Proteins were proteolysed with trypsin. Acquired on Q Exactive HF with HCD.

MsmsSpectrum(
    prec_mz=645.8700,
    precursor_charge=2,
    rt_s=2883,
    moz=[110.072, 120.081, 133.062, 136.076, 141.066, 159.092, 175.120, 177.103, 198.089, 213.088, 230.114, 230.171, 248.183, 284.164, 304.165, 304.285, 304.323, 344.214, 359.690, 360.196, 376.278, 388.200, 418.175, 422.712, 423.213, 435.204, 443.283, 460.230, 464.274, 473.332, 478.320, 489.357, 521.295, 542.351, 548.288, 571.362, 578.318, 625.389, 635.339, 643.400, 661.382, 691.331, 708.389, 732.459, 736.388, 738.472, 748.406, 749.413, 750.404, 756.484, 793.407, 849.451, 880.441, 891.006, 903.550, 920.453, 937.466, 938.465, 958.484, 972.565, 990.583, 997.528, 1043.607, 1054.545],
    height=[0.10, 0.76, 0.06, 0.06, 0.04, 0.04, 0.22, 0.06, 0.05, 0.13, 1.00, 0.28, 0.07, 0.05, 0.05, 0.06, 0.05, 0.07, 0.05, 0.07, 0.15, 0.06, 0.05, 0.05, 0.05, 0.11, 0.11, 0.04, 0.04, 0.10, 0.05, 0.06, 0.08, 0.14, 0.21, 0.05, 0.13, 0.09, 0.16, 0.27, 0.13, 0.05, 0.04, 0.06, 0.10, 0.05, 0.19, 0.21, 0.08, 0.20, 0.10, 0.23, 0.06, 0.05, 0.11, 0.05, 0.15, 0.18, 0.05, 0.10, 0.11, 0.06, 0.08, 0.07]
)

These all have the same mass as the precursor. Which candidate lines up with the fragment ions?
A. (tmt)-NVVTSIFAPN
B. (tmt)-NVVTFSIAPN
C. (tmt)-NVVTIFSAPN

Option C. The number of matched b and y ions is 7 for A, 7 for B and 9 for C.

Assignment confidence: 99%
Ion assignments: 133.062 y1 +N, 230.114 y2 +P, 344.214 b1 +(tmt)-N, 443.283 b2 +V, 542.351 b3 +V, 643.400 b4 +T, 756.484 b5 +I, 903.550 b6 +F, 990.583 b7 +S, 213.088 y2-NH3, 625.389 b4-H2O, 738.472 b5-H2O, 972.565 b7-H2O, 1043.607 b8-H2O, 120.081 immonium F, 230.171 cleaved tag